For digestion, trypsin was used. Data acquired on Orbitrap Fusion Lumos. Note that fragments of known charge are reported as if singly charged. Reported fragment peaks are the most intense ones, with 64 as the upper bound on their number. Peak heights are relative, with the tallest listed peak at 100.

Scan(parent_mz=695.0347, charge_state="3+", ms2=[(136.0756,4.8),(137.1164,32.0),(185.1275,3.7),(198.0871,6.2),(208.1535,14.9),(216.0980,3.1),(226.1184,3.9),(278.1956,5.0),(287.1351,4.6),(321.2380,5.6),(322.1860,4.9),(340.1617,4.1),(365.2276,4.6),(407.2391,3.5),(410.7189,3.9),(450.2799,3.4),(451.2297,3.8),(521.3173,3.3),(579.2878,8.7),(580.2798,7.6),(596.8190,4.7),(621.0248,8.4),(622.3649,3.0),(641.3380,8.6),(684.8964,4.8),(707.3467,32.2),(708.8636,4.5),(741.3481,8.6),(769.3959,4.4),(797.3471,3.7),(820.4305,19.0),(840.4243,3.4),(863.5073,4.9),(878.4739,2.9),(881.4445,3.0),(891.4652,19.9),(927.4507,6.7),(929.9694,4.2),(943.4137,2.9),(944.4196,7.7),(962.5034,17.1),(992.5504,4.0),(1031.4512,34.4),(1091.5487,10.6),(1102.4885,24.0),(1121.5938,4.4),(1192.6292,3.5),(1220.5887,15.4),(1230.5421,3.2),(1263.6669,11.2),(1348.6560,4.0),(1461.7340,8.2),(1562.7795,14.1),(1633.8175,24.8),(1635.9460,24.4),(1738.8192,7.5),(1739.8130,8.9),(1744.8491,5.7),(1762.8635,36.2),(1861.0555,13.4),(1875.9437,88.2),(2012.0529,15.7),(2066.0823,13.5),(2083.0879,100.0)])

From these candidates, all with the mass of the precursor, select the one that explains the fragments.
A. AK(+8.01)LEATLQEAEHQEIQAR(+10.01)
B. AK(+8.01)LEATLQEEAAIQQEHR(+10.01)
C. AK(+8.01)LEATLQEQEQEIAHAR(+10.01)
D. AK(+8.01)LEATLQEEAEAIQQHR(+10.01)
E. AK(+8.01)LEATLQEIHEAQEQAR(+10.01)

AK(+8.01)LEATLQEEAAIQQEHR(+10.01) (B). Ion matches (b and y): 20 for A, 30 for B, 17 for C, 24 for D and 17 for E.

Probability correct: 0.99
Assignments: 185.13 y1, 208.15 b2, 226.12 y3²⁺, 321.24 b3, 322.19 y2, 410.72 y6²⁺, 450.28 b4, 451.23 y3, 521.32 b5, 579.29 y4, 596.82 b11²⁺, 622.36 b6, 707.35 y5, 820.43 y6, 863.51 b8, 891.47 y7, 929.97 y16-NH3²⁺, 962.50 y8, 992.55 b9, 1091.55 y9, 1121.59 b10, 1192.63 b11, 1220.59 y10, 1263.67 b12, 1348.66 y11, 1461.73 y12, 1562.78 y13, 1633.82 y14, 1744.85 y15-H2O, 1762.86 y15, 1875.94 y16, 2012.05 y17, 2083.09 p